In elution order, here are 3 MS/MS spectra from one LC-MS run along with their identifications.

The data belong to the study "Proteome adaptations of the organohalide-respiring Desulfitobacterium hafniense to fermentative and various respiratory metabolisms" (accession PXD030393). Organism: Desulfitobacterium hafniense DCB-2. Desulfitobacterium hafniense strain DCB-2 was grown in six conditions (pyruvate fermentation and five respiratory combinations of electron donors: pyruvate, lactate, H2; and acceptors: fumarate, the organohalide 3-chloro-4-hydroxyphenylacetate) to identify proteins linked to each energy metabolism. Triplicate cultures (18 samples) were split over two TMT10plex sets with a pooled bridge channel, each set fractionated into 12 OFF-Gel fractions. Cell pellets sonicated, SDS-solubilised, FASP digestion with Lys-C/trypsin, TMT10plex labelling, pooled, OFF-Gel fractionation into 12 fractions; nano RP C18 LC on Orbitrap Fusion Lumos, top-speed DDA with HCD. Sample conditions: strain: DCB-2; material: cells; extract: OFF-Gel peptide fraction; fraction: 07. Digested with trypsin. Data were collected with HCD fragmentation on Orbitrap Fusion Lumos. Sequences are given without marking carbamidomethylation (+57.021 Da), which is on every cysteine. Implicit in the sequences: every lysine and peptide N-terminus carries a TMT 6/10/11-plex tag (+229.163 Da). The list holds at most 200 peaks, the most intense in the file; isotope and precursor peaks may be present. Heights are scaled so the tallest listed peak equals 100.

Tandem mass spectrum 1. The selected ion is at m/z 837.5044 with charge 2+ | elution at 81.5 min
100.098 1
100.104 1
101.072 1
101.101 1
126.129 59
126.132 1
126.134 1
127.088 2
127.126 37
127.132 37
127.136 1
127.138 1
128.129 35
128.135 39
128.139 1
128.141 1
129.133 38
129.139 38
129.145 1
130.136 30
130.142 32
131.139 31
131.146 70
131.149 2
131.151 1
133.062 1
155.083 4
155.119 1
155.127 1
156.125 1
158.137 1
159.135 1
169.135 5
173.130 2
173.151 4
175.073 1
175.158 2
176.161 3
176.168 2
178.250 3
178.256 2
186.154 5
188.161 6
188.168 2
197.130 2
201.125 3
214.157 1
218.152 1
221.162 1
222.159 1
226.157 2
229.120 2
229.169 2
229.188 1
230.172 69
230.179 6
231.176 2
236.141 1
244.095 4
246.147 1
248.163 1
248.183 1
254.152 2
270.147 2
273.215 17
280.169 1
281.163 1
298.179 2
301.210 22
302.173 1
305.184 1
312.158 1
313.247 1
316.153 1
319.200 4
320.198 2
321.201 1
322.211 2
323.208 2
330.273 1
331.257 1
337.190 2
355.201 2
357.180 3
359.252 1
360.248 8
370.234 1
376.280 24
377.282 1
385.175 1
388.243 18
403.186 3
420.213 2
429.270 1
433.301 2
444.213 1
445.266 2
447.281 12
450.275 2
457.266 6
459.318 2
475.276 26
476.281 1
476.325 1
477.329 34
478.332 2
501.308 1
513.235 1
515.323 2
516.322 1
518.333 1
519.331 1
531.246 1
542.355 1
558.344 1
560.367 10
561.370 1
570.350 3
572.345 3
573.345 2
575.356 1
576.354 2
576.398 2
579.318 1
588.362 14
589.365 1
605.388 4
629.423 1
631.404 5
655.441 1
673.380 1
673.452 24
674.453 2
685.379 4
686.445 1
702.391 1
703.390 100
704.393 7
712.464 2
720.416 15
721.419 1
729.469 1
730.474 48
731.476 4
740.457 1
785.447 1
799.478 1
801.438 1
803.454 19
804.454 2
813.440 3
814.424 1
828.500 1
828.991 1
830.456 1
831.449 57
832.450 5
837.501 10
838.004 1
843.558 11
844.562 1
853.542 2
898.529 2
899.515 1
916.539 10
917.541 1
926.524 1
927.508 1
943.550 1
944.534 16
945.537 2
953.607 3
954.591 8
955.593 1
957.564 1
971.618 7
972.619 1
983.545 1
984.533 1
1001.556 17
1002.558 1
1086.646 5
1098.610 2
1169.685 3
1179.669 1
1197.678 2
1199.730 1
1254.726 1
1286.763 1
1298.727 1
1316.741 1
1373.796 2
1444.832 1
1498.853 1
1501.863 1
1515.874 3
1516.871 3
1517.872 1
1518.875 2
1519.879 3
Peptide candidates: {"ASSLDQIGPVTK": "almost certain"}
Intensity explained: 88%; Observed mass: 1672.994 Da; Order taken from the database: none
Assignments: 101.07 = immonium Q | 126.13 = tag reporter | 126.13 = tag reporter | 126.13 = tag reporter | 127.09 = internal-GP-CO | 127.13 = tag reporter | 127.13 = tag reporter | 127.14 = tag reporter | 127.14 = tag reporter | 128.13 = tag reporter | 128.14 = tag reporter | 128.14 = tag reporter | 128.14 = tag reporter | 129.13 = tag reporter | 129.14 = tag reporter | 129.15 = tag reporter | 130.14 = tag reporter | 130.14 = tag reporter | 131.14 = tag reporter | 131.15 = tag reporter | 131.15 = tag reporter | 131.15 = tag reporter | 155.08 = internal-GP | 169.14 = internal-PV-CO | 173.13 = internal-SL-CO | 175.07 = internal-SS | 197.13 = internal-PV | 201.13 = internal-SL | 229.12 = internal-LD | 230.17 = cleaved tag | 231.18 = cleaved tag M+1 | 244.10 = internal-DQ | 254.15 = internal-GPV | 273.22 = a1 | 280.17 = internal-PVT-H2O | 298.18 = internal-PVT | 301.21 = b1 | 316.15 = internal-SLD | 355.20 = internal-GPVT | 357.18 = internal-LDQ | 359.25 = y1-NH3 | 360.25 = a2 | 370.23 = b2-H2O | 376.28 = y1 | 377.28 = y1 M+1 | 388.24 = b2 | 403.19 = internal-SSLD | 444.21 = internal-SLDQ | 447.28 = a3 | 457.27 = b3-H2O | 459.32 = y2-H2O | 475.28 = b3 | 476.28 = b3 M+1 | 477.33 = y2 | 478.33 = y2 M+1 | 560.37 = a4 | 561.37 = a4 M+1 | 570.35 = b4-H2O | 576.40 = y3 | 588.36 = b4 | 589.37 = b4 M+1 | 655.44 = y4-H2O | 673.45 = y4 | 674.45 = y4 M+1 | 685.38 = b5-H2O | 703.39 = b5 | 704.39 = b5 M+1 | 712.46 = y5-H2O | 730.47 = y5 | 731.48 = y5 M+1 | 803.45 = a6 | 804.45 = a6 M+1 | 813.44 = b6-H2O | 814.42 = b6-NH3 | 828.50 = precursor-H2O^2 | 828.99 = precursor-NH3^2 | 831.45 = b6 | 832.45 = b6 M+1 | 837.50 = precursor^2 | 838.00 = precursor^2 M+1 | 843.56 = y6 | 844.56 = y6 M+1 | 916.54 = a7 | 917.54 = a7 M+1 | 926.52 = b7-H2O | 927.51 = b7-NH3 | 944.53 = b7 | 945.54 = b7 M+1 | 953.61 = y7-H2O | 954.59 = y7-NH3 | 955.59 = y7-NH3 M+1 | 971.62 = y7 | 972.62 = y7 M+1 | 983.55 = b8-H2O | 984.53 = b8-NH3 | 1001.56 = b8 | 1002.56 = b8 M+1 | 1086.65 = y8 | 1098.61 = b9 | 1169.69 = a10 | 1179.67 = b10-H2O | 1197.68 = b10 | 1199.73 = y9 | 1286.76 = y10 | 1298.73 = b11 | 1373.80 = y11

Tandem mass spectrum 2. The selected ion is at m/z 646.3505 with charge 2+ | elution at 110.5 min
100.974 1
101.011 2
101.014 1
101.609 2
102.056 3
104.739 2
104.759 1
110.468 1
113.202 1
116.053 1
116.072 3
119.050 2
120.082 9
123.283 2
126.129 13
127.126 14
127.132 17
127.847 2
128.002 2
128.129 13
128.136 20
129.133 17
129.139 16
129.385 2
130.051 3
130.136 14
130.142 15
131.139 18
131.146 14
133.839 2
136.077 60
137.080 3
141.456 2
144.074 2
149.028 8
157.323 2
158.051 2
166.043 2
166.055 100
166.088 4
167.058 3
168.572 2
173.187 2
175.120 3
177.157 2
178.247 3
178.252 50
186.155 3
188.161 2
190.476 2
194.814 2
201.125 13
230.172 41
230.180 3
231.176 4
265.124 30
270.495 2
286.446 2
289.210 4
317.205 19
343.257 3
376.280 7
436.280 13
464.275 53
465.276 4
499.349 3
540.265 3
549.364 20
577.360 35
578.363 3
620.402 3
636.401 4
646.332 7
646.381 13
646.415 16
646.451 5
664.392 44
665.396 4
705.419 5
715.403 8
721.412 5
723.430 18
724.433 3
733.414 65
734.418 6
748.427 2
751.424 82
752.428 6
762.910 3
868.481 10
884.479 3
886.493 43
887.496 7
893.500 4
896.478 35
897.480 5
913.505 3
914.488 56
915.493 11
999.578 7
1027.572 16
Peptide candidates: {"SFISSYLVM(+15.99)": "almost certain"}
Intensity explained: 81%; Observed mass: 1290.686 Da; Order taken from the database: none
Assignments: 102.06 = y1-CH4SO | 120.08 = immonium F | 126.13 = tag reporter | 127.13 = tag reporter | 127.13 = tag reporter | 128.13 = tag reporter | 128.14 = tag reporter | 129.13 = tag reporter | 129.14 = tag reporter | 130.14 = tag reporter | 130.14 = tag reporter | 131.14 = tag reporter | 131.15 = tag reporter | 136.08 = immonium Y | 137.08 = immonium Y M+1 | 166.06 = y1 | 167.06 = y1 M+1 | 201.13 = y2-CH4SO | 230.17 = cleaved tag | 231.18 = cleaved tag M+1 | 265.12 = y2 | 289.21 = a1 | 317.21 = b1 | 436.28 = a2 | 464.28 = b2 | 465.28 = b2 M+1 | 549.36 = a3 | 577.36 = b3 | 578.36 = b3 M+1 | 636.40 = a4 | 664.39 = b4 | 665.40 = b4 M+1 | 723.43 = a5 | 724.43 = a5 M+1 | 733.41 = b5-H2O | 734.42 = b5-H2O M+1 | 751.42 = b5 | 752.43 = b5 M+1 | 886.49 = a6 | 887.50 = a6 M+1 | 896.48 = b6-H2O | 897.48 = b6-H2O M+1 | 914.49 = b6 | 915.49 = b6 M+1 | 999.58 = a7 | 1027.57 = b7

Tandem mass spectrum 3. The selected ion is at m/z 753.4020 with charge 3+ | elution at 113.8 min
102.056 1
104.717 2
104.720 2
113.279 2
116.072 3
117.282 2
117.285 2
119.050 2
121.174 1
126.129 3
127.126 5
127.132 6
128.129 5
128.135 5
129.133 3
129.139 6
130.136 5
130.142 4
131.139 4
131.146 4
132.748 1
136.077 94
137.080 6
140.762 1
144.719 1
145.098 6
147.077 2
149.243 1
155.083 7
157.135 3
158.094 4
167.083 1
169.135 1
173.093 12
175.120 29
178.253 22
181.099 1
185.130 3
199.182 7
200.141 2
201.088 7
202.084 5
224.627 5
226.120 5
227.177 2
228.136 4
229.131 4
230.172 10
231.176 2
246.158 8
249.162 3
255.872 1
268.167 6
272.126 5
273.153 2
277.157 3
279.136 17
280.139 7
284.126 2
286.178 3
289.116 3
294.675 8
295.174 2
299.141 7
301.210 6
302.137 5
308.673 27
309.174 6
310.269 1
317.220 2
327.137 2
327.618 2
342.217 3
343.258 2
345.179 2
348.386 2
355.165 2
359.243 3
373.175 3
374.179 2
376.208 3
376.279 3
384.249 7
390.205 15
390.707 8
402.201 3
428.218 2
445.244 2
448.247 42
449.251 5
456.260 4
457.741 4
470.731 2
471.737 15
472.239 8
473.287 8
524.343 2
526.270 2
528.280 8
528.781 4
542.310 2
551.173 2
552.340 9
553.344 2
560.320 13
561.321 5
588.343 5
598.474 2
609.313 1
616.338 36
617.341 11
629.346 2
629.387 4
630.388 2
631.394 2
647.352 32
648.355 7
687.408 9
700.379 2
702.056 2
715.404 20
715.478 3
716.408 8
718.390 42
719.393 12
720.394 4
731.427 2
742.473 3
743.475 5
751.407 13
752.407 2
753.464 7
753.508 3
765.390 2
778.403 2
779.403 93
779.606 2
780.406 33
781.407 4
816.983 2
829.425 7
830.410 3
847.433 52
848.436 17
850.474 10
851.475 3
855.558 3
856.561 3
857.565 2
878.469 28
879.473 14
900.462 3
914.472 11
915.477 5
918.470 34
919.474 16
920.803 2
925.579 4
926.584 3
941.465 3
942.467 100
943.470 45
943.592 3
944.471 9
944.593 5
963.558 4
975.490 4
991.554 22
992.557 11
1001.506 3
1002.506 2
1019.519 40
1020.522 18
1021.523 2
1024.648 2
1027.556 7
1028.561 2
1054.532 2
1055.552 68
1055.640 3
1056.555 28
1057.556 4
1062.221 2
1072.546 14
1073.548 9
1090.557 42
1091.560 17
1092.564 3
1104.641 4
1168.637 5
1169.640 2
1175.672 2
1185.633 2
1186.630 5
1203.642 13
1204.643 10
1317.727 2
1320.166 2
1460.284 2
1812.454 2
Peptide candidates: {"AM(+15.99)PAYYLIATAEASSNLAR": "almost certain"}
Intensity explained: 81%; Observed mass: 2257.184 Da; Order taken from the database: P3-A4
Assignments: 102.06 = immonium E | 126.13 = tag reporter | 127.13 = tag reporter | 127.13 = tag reporter | 128.13 = tag reporter | 128.14 = tag reporter | 129.13 = tag reporter | 129.14 = tag reporter | 130.14 = tag reporter | 130.14 = tag reporter | 131.14 = tag reporter | 131.15 = tag reporter | 136.08 = immonium Y | 137.08 = immonium Y M+1 | 145.10 = internal-AT-CO | 155.08 = internal-AT-H2O | 157.14 = internal-IA-CO | 158.09 = y1-NH3 | 173.09 = internal-AT | 175.12 = y1 | 185.13 = internal-IA | 199.18 = internal-LI-CO | 200.14 = internal-NL-CO | 201.09 = internal-AE | 202.08 = internal-SN | 227.18 = internal-LI | 228.14 = internal-NL | 229.13 = y2-NH3 | 230.17 = cleaved tag | 231.18 = cleaved tag M+1 | 246.16 = y2 | 249.16 = internal-YL-CO | 268.17 = internal-IAT-H2O | 272.13 = internal-AEA | 277.16 = internal-YL | 284.13 = internal-TAE-H2O | 286.18 = internal-IAT | 289.12 = internal-SSN | 299.14 = internal-YY-CO | 301.21 = b1 | 302.14 = internal-TAE | 327.14 = internal-YY | 342.22 = y3-NH3 | 359.24 = y3 | 373.18 = internal-ATAE | 374.18 = internal-ATAE M+1 | 384.25 = b2-CH4SO | 402.20 = internal-SSNL | 448.25 = b2 | 449.25 = b2 M+1 | 456.26 = y4-NH3 | 473.29 = y4 | 542.31 = y5-H2O | 552.34 = b4-CH4SO | 553.34 = b4-CH4SO M+1 | 560.32 = y5 | 561.32 = y5 M+1 | 588.34 = a4 | 616.34 = b4 | 617.34 = b4 M+1 | 629.35 = y6-H2O | 647.35 = y6 | 648.36 = y6 M+1 | 700.38 = y7-H2O | 715.40 = b5-CH4SO | 716.41 = b5-CH4SO M+1 | 718.39 = y7 | 719.39 = y7 M+1 | 720.39 = y7 M+2 | 751.41 = a5 | 752.41 = a5 M+1 | 779.40 = b5 | 780.41 = b5 M+1 | 781.41 = b5 M+2 | 829.43 = y8-H2O | 830.41 = y8-NH3 | 847.43 = y8 | 848.44 = y8 M+1 | 878.47 = b6-CH4SO | 879.47 = b6-CH4SO M+1 | 900.46 = y9-H2O | 914.47 = a6 | 915.48 = a6 M+1 | 918.47 = y9 | 919.47 = y9 M+1 | 942.47 = b6 | 943.47 = b6 M+1 | 944.47 = b6 M+2 | 991.55 = b7-CH4SO | 992.56 = b7-CH4SO M+1 | 1001.51 = y10-H2O | 1002.51 = y10-H2O M+1 | 1019.52 = y10 | 1020.52 = y10 M+1 | 1021.52 = y10 M+2 | 1027.56 = a7 | 1028.56 = a7 M+1 | 1055.55 = b7 | 1056.56 = b7 M+1 | 1057.56 = b7 M+2 | 1072.55 = y11-H2O | 1073.55 = y11-H2O M+1 | 1090.56 = y11 | 1091.56 = y11 M+1 | 1092.56 = y11 M+2 | 1104.64 = b8-CH4SO | 1168.64 = b8 | 1169.64 = b8 M+1 | 1175.67 = b9-CH4SO | 1185.63 = y12-H2O | 1203.64 = y12 | 1204.64 = y12 M+1